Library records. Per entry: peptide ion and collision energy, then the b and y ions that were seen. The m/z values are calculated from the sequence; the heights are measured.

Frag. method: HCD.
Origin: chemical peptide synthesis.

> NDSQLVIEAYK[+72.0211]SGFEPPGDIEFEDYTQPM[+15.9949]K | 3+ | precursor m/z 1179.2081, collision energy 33
```text
[147.113,210] "y1"
[230.077,244] "b2"
[294.148,137] "y2"
[317.109,54] "b3"
[391.201,999] "y3"
[445.168,242] "b4"
[519.260,57] "y4"
[558.252,286] "b5"
[620.307,67] "y5"
[657.320,249] "b6"
[770.404,142] "b7"
[783.371,77] "y6"
[843.372,147] "y14^2"
[891.898,520] "y15^2"
[898.398,90] "y7"
[970.484,85] "b9"
[1174.509,123] "y9"
[1303.551,89] "y10"
[1416.635,77] "y11"
[1685.736,69] "y14"
```

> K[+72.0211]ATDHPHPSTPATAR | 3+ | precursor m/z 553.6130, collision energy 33
```text
[175.119,228] "y1"
[246.156,27] "y2"
[258.150,58] "y5^2"
[272.160,138] "b2"
[373.208,51] "b3"
[400.717,100] "y8^2"
[418.241,56] "y4"
[430.206,146] "b7^2"
[469.246,52] "y9^2"
[488.235,70] "b4"
[515.294,397] "y5"
[517.773,158] "y10^2"
[572.773,39] "b10^2"
[586.302,130] "y11^2"
[616.341,160] "y6"
[625.294,212] "b5"
[694.339,328] "y13^2"
[703.373,195] "y7"
[722.347,45] "b6"
[729.858,284] "y14^2"
[800.426,999] "y8"
[859.406,230] "b7"
[937.485,103] "y9"
[1034.538,256] "y10"
```

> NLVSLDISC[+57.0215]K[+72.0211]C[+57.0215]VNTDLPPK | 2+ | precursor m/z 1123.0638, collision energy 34
```text
[147.113,690] "y1"
[228.134,165] "b2"
[327.203,169] "b3"
[414.235,999] "b4"
[527.319,140] "b5"
[569.329,158] "y5"
[642.346,887] "b6"
[802.395,415] "y13^2"
[842.462,674] "b8"
[1009.500,139] "y17^2"
```

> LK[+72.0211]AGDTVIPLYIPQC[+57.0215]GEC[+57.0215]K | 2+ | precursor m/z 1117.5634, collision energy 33
```text
[147.113,35] "y1"
[314.207,999] "b2"
[385.245,441] "b3"
[442.266,130] "b4"
[493.208,39] "y4"
[557.293,608] "b5"
[658.341,194] "b6"
[757.409,413] "b7"
[870.493,144] "b8"
[1243.693,100] "b11"
```

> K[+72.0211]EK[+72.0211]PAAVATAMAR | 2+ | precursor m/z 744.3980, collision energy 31
```text
[175.119,241] "y1"
[330.166,178] "b2"
[360.197,21] "y7^2"
[377.197,72] "y3"
[385.208,778] "b6^2"
[448.234,82] "y4"
[479.761,37] "y10^2"
[530.282,468] "b3"
[556.303,48] "b10^2"
[579.819,194] "y11^2"
[620.318,59] "y6"
[627.335,14] "b4"
[644.340,7] "y12^2"
[698.372,4] "b5"
[719.387,261] "y7"
[769.409,17] "b6"
[790.424,42] "y8"
[861.461,111] "y9"
[958.514,999] "y10"
[1158.630,176] "y11"
[1287.673,14] "y12"
```

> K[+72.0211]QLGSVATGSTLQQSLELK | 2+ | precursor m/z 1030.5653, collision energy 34
```text
[147.113,208] "y1"
[260.197,213] "y2"
[329.182,999] "b2"
[442.266,366] "b3"
[589.356,175] "y5"
[717.414,112] "y6"
[845.473,115] "y7"
[1059.604,87] "y9"
[1203.658,221] "y11"
[1304.706,309] "y12"
[1375.743,429] "y13"
[1618.865,108] "y16"
[1731.949,109] "y17"
```

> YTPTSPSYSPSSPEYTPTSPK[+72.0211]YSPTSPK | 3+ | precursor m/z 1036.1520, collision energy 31
```text
[147.113,165] "y1"
[244.166,296] "y2"
[265.118,104] "b2"
[331.198,154] "y3"
[390.200,11] "y7^2"
[463.219,56] "b4"
[529.298,236] "y5"
[538.785,662] "y9^2"
[550.251,46] "b5"
[582.301,161] "y10^2"
[616.330,418] "y6"
[681.351,867] "y12^2"
[731.875,43] "y13^2"
[734.336,60] "b7"
[779.393,153] "y7"
[897.399,97] "b8"
[979.509,34] "y8"
[984.431,132] "b9"
[1062.013,20] "y19^2"
[1076.562,519] "y9"
[1105.529,52] "y20^2"
[1163.594,244] "y10"
[1168.516,18] "b11"
[1255.548,229] "b12"
[1264.642,35] "y11"
[1361.695,999] "y12"
[1421.669,103] "y26^2"
[1462.742,91] "y13"
[1481.643,92] "b14"
[1644.706,31] "b15"
[1745.754,41] "b16"
```